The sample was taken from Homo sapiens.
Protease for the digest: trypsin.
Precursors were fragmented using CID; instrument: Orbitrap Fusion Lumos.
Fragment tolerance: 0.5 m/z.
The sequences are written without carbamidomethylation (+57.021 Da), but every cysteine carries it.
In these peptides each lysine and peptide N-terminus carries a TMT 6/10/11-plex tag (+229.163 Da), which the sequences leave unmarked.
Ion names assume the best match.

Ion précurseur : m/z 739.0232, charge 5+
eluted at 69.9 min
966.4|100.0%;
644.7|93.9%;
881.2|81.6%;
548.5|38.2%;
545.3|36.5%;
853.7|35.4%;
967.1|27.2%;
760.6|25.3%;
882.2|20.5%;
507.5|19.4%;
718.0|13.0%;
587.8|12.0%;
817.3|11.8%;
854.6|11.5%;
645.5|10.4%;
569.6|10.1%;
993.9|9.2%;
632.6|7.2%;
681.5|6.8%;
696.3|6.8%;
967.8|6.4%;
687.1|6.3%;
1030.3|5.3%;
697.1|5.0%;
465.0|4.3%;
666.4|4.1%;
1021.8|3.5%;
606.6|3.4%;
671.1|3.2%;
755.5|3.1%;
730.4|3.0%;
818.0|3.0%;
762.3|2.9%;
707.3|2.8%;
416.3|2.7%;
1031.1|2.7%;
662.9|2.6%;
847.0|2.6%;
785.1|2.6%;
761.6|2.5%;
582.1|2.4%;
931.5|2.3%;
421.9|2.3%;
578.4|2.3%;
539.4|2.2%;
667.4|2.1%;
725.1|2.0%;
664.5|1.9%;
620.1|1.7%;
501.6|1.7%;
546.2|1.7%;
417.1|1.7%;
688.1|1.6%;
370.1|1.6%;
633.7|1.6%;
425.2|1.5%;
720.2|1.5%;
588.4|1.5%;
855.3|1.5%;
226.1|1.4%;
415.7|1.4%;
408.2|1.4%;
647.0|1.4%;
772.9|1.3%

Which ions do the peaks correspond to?
755.5 is y(12)^2+, 853.7 is y(14)^2+ +PV, 569.6 is y(14)^3+, 966.4 is y(16)^2+ +PQ, 644.7 is y(16)^3+, 548.5 is b(6)^2+, 817.3 is b(11)^2+, 881.2 is b(12)^2+ +Q, 993.9 is b(14)^2+ +PQ, 760.6 is y(4) or b(10)^2+

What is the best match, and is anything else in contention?
NKEPPAPAQQLQPQPVAVQGPEPARVEK
Match probability: 0.99